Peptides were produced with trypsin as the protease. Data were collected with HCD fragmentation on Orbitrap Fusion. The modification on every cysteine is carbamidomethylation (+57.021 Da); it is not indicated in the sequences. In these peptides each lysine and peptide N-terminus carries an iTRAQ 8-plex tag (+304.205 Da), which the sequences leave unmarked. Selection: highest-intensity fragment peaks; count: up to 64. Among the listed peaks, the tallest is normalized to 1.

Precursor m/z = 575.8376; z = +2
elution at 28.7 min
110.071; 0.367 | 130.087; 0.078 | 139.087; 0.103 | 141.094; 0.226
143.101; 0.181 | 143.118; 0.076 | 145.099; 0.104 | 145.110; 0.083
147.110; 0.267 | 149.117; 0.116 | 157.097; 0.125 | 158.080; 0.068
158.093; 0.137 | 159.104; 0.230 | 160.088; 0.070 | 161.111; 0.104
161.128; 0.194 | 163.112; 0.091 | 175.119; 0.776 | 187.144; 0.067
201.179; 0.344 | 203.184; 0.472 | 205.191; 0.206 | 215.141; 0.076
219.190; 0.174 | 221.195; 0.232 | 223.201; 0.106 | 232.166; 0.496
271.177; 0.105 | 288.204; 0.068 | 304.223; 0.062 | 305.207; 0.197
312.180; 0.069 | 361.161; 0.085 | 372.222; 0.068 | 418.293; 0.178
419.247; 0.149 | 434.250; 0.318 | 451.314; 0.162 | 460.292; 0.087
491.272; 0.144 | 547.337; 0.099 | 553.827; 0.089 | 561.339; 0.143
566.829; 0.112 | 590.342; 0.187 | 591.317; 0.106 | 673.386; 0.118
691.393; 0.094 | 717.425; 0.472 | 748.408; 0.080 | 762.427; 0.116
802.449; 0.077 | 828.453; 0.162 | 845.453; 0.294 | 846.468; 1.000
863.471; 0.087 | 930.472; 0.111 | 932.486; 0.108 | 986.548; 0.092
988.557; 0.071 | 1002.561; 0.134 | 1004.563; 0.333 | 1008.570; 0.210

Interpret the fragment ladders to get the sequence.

The precursor, m/z 575.8376 with charge state 2+, has neutral mass 1149.661 Da.

y series from the C-terminal end, starting value H2O + H+ (19.018):
y1 175.119: +156.101 = R
y2 288.204: +113.085 = L/I
y4 460.292: +172.088 = a gap that fits A + T (order open)
y5 561.339: +101.047 = T
y? 717.425: +156.086 = a gap that fits R, or G + V (order open)
Subtracting the last y ion from MH+: 433.24 = E with the terminal +304.21

Stepping through the b ions from the N-terminus, beginning from a proton (1.007):
b1 434.250: +433.243 = E with the terminal +304.21
b2 491.272: +57.022 = G
b3 590.342: +99.070 = V
b4 691.393: +101.051 = T
b5 762.427: +71.034 = A
b6 863.471: +101.044 = T
From the end of the b ladder to the whole peptide (MH+, less water): 269.19 = a gap that fits L/I + R (order open)

It matches EGVTATLR, which is 1149.666 Da by calculation. The steps do not tell L from I, so the letters chosen there are not shown by the ladders.

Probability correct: 99%
Fragment annotation: 175.119 -> y1, 717.425 -> y7, 434.250 -> b1, 845.453 -> b6-H2O, 590.342 -> b3, 491.272 -> b2, 561.339 -> y5, 158.093 -> y1-NH3, 673.386 -> b4-H2O, 762.427 -> b5, 566.829 -> precursor-H2O(2+), 271.177 -> y2-NH3, 691.393 -> b4, 460.292 -> y4, 863.471 -> b6, 288.204 -> y2, 372.222 -> y3-NH3